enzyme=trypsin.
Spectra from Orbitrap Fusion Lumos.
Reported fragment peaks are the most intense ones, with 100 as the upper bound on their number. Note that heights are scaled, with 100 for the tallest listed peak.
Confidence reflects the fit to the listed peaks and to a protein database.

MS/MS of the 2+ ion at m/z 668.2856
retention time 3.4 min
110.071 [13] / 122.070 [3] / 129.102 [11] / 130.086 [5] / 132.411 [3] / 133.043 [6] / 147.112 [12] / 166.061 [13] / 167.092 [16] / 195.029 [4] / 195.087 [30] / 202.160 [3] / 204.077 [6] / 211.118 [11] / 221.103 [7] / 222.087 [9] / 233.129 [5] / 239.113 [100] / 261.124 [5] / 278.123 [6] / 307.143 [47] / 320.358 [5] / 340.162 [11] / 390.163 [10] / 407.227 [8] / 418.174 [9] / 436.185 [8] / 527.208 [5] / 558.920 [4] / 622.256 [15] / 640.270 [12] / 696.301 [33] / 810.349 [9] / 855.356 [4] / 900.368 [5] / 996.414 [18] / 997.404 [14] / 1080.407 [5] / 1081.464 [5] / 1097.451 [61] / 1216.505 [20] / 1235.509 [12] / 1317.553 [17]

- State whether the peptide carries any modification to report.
  Yes, this peptide has carbamidomethylation on C10.

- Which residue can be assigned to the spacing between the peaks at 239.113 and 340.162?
  Gap 101.049: threonine (T), residue mass 101.048.

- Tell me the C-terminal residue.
  Lysine (K)

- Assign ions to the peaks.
  239.113 b2+, 1097.451 y9+, 307.143 y2+, 696.301 y5+, 1216.505 y10-H2O+, 996.414 y8+, 622.256 b6-H2O+, 110.071 imm H, 640.270 b6+, 147.112 y1+, 211.118 a2+, 129.102 y1-H2O+, 340.162 b3+, 390.163 internal-PYE, 418.174 y3-H2O+, 810.349 y6+, 436.185 y3+, 221.103 b2-H2O+, 133.043 imm C(cam), 233.129 internal-PY-CO, 261.124 internal-PY, 900.368 b8+, 130.086 y1-NH3+

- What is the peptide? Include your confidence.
  THTGENPYEC[Carbamidomethyl]K
Probability correct: 99%